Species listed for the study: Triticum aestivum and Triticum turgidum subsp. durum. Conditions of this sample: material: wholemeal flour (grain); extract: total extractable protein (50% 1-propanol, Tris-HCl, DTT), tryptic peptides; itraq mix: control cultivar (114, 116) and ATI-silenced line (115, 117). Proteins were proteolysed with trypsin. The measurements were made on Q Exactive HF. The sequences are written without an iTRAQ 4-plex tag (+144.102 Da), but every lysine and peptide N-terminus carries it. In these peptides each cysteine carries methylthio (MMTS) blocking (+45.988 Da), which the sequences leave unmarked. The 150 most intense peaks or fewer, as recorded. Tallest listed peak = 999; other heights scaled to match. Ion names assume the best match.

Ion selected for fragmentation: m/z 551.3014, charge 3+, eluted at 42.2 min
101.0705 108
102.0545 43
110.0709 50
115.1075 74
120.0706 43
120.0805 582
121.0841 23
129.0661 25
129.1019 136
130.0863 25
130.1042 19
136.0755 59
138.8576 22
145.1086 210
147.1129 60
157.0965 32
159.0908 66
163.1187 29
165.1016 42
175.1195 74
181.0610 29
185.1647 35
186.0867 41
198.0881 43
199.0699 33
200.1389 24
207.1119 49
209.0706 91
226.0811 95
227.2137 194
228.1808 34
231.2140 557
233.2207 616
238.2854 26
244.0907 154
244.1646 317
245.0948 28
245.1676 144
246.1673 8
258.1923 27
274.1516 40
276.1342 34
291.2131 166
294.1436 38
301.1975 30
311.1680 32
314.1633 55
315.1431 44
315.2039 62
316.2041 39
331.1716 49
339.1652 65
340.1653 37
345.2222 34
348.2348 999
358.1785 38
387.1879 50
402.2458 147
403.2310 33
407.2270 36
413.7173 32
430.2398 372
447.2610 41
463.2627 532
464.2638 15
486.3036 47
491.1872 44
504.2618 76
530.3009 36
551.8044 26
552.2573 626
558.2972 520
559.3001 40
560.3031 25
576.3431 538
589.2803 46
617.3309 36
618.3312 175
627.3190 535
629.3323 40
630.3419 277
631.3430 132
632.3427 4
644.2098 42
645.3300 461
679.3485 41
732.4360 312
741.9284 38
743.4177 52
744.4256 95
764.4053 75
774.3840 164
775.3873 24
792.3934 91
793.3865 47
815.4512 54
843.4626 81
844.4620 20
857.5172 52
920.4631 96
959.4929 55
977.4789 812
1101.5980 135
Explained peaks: 291.2131 = y1; 348.2348 = y2; 463.2627 = y3; 576.3431 = y4; 732.4360 = y6; 274.1516 = b1; 331.1716 = b2; 430.2398 = b3; 558.2972 = b4; 645.3300 = b5; 792.3934 = b6; 920.4631 = b7; 977.4789 = b8; 843.4626 = y7-NH3; 627.3190 = b5-H2O; 774.3840 = b6-H2O; 402.2458 = a3; 530.3009 = a4; 617.3309 = a5; 764.4053 = a6; 129.1019 = int GV-CO; 157.0965 = int GV; 186.0867 = int QG; 276.1342 = int FQ; 101.0705 = immonium Q; 102.0545 = immonium E; 120.0805 = immonium F; 145.1086 = intact tag; 115.1075 = reporter; 121.0841 = immonium F iso1; 130.1042 = int GV-CO iso1; 464.2638 = y3 iso1; 559.3001 = b4 iso1; 560.3031 = b4 iso2; 775.3873 = b6-H2O iso1; 844.4620 = y7-NH3 iso1
Rank 1: EGVQSFQGVLDGK
Estimated confidence: very strong
Competing matches: -
Calculated monoisotopic mass: 1650.8821 Da; Cleavages seen: 12 of 12; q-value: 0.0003; Neutral mass: 1650.882 Da; Order taken from the database: none